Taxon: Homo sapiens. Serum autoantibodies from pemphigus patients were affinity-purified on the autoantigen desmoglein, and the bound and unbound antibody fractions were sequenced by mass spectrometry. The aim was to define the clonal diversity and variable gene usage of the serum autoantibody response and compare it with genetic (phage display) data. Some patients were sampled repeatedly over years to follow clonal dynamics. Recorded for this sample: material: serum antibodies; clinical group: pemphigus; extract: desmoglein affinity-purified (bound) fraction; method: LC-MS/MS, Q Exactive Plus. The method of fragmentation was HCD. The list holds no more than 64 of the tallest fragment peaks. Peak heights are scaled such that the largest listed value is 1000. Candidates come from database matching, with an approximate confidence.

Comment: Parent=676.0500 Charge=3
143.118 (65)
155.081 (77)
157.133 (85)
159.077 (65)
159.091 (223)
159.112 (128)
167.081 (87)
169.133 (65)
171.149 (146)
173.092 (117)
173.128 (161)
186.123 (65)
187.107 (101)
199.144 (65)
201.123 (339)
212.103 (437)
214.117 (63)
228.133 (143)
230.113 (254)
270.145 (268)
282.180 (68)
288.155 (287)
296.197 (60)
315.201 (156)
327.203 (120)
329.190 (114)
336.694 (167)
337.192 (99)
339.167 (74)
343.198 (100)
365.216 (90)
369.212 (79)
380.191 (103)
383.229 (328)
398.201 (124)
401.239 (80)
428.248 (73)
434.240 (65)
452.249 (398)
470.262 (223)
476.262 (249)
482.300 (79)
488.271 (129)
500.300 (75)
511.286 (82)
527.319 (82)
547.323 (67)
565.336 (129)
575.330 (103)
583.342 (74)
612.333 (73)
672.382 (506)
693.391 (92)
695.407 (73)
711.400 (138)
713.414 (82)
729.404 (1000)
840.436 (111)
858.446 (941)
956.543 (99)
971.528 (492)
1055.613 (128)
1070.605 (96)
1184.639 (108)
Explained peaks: y2-18 (155.08), b2 (159.08), int(SV-28) (159.11), y2 (173.09), int(IS-28) (173.13), int(NV-28) (186.12), int(SV) (187.11), int(IS) (201.12), b3-18 (212.10), int(NV) (214.12), int(LN) (228.13), b3 (230.11), int(SVT-18) (270.15), int(SVT) (288.16), a4 (315.20), int(VLN) (327.20), y3 (329.19), y6^2 (336.69), b4 (343.20), int(ISVT) (401.24), int(TVLN) (428.25), y4 (476.26), int(PVFR) (500.30), b6-18 (511.29), y5 (575.33), b7-18 (612.33), y6 (672.38), b8-18 (711.40), b8 (729.40), y8-18 (840.44), y8 (858.45), b10 (956.54), y9 (971.53), b11 (1055.61), y10 (1070.61), y11 (1184.64)
Shortlist:
- ASAISVTVLNVIEGPVFRPG: very high, 99%
Molecular formula: C92H152N24O27
Calculated monoisotopic mass: 2025.1259 Da
Precursor mass error: +1.1 ppm
Share of listed intensity explained: 70%
Bond coverage: 13 of 19
Protein: Desmoglein-1 (DSG1, Q02413)
Observed mass: 2025.128 Da
Order not shown by the fragments: A1-S2, S5-V8, E13-G14, P19-G20